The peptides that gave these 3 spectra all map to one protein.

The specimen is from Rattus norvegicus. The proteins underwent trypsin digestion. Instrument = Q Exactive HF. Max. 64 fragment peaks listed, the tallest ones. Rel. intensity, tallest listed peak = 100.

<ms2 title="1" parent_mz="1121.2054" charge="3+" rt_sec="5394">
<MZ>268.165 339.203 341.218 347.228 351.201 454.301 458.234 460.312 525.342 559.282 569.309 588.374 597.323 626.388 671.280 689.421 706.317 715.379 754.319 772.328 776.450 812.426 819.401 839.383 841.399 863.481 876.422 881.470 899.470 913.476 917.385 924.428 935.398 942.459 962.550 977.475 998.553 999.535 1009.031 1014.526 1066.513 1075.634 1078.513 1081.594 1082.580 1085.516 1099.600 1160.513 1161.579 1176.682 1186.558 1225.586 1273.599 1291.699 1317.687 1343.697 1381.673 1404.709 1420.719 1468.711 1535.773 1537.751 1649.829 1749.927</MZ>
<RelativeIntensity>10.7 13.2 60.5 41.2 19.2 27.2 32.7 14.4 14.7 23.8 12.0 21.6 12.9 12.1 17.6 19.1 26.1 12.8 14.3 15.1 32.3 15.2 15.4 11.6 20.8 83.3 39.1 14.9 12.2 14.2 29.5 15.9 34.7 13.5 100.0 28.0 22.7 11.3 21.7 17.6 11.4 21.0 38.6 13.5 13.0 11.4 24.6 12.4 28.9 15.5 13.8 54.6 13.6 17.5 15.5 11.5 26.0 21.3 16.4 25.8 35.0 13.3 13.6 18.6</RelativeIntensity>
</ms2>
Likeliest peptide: SPEDELTYPQLFTAGMLSGVFTTGIM(+15.99)TPGER - 99%
Ions assigned:
339.203	int(PQL)
458.234	y4
559.282	y5
671.280	b6
706.317	y6
754.319	b7-H2O
772.328	b7
812.426	y8-CH4SO
819.401	y7
876.422	y8
913.476	y9-CH4SO
917.385	b8-H2O
935.398	b8
977.475	y9
1014.526	y10-CH4SO
1078.513	y10
1160.513	b10
1225.586	y11
1273.599	b11
1381.673	y13
1404.709	y14-CH4SO
1468.711	y14
Probable second peptide in the scan: NILIATGSEVTPFPGITIDEDTIVSSTGALSLK, 3+, precursor 1120.60. Ions: b3 341.218, y3 347.228, b4 454.301, y4 460.312, b5 525.342, y6 588.374, b6 626.388, y7 689.421, y8 776.450, y9 863.481, y10 962.550, b10 998.553, y11 1075.634, b11 1099.600, y12 1176.682, y15 1535.773

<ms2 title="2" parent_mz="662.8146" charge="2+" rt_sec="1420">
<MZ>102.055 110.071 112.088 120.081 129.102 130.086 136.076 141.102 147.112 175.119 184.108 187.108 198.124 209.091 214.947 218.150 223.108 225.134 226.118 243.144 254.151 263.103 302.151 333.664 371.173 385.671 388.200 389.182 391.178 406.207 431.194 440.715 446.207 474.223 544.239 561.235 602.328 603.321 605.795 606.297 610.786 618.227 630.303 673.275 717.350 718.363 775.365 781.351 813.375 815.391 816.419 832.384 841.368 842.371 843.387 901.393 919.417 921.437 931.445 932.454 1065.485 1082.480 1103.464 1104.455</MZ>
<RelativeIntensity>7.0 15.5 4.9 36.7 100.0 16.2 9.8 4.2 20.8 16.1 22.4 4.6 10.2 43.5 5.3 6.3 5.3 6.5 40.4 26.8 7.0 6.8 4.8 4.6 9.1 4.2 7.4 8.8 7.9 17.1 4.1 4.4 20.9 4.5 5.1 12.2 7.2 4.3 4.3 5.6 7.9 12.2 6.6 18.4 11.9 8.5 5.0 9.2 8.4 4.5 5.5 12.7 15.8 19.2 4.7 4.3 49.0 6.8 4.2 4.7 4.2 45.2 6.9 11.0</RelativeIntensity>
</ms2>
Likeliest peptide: NKYSGTLDC(+125.05)AK - 99%
Ions assigned:
129.102	y1-H2O
130.086	y1-NH3
136.076	imm. Y
147.112	y1
218.150	y2
225.134	b2-H2O
226.118	b2-NH3
243.144	b2
388.200	b3-H2O
389.182	b3-NH3
406.207	b3
446.207	y3
561.235	y4
605.795	y10++
606.297	y10++ M+1
775.365	y6
832.384	y7
919.417	y8
1082.480	y9
Probable second peptide in the scan: EREEEPAFDVDSEM(+15.99)RK, 3+, precursor 661.63. Ions: b4 544.239, b5 673.275, y6 781.351, b7 841.368, b9 1103.464

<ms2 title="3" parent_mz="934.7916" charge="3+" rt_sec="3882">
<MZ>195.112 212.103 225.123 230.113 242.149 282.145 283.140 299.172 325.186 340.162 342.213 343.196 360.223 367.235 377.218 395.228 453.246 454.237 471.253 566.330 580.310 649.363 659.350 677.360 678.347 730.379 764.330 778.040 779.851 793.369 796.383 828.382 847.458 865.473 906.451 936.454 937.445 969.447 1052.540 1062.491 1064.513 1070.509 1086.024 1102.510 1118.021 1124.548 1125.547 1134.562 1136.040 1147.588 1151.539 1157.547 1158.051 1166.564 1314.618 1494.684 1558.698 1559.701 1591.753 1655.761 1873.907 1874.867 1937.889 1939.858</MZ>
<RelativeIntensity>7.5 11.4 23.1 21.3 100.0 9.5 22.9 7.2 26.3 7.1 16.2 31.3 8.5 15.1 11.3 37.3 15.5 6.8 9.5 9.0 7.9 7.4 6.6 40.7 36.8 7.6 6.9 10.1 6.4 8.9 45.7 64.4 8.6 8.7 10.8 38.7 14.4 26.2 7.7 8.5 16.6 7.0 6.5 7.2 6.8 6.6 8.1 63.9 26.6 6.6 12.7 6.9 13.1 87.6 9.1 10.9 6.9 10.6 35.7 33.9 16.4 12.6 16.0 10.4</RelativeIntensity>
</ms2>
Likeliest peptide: LQTQPPSLPGQPPM(+15.99)YSGTIDC(+125.05)FRK - 99%
Ions assigned:
195.112	int(PP)
212.103	int(QT-H2O)
225.123	b2-NH3
230.113	int(QT)
242.149	b2
282.145	int(PPS)
283.140	int(PGQ)
325.186	b3-H2O
343.196	b3
395.228	int(PPSL)
453.246	b4-H2O
454.237	b4-NH3
471.253	b4
580.310	int(PSLPGQ)
678.347	y4
779.851	y12++
793.369	y5
796.383	y13-CH4SO++
828.382	y13++
847.458	b8-H2O
865.473	b8
906.451	y6
937.445	y16-CH4SO++
969.447	y16++
1064.513	y8
1086.024	y19-CH4SO++
1118.021	y19++
1134.562	y20-CH4SO++
1147.588	b11
1151.539	y9
1157.547	y20-H2O++
1158.051	y20-NH3++
1166.564	y20++
1314.618	y10
1558.698	y12
1559.701	y12 M+1
1591.753	y13-CH4SO
1655.761	y13
1937.889	y16

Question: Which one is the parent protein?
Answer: Mitochondrial carnitine/acylcarnitine carrier protein (Slc25a20, P97521).

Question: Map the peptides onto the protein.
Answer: LQTQPPSLPGQPPMYSGTIDCFRK (38-61), SPEDELTYPQLFTAGMLSGVFTTGIMTPGER (103-133), NKYSGTLDCAK (147-157).

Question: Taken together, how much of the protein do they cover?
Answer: Out of 301 residues, 66; that is 22%.